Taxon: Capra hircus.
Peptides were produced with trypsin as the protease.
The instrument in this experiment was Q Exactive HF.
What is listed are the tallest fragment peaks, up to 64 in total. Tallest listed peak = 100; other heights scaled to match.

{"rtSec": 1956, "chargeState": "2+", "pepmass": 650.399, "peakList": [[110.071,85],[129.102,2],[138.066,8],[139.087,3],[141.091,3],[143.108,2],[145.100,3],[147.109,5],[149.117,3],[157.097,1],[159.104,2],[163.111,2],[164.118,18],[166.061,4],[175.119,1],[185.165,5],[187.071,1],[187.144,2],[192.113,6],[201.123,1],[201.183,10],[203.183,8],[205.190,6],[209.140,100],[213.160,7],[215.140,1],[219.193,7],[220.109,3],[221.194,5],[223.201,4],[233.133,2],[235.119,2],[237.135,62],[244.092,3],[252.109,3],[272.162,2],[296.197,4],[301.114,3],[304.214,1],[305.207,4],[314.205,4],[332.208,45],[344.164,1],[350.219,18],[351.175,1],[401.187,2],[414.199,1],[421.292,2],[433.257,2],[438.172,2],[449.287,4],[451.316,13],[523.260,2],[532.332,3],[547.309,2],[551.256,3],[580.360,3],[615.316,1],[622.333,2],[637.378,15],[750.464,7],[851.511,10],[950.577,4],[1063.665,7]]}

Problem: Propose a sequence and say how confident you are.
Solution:
#1 HVLVTLGEK[iTRAQ8plex]	99%

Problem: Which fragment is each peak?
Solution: 451.316 y1, 580.360 y2, 637.378 y3, 750.464 y4, 851.511 y5, 950.577 y6, 1063.665 y7, 532.332 y7++, 237.135 b2, 350.219 b3, 449.287 b4, 332.208 b6++, 209.140 a2, 421.292 a4, 185.165 int VL-CO, 187.071 int GE, 187.144 int TL-CO, 201.123 int VT, 213.160 int VL, 215.140 int TL, 272.162 int TLG, 296.197 int LVT-H2O, 314.205 int LVT, 110.071 H immonium

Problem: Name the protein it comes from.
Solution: Myosin light chain 6B (MYL6B, A0A8C2SGM8), residues 171 to 179.

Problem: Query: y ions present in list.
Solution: y1, y2, y3, y4, y5, y6 and y7.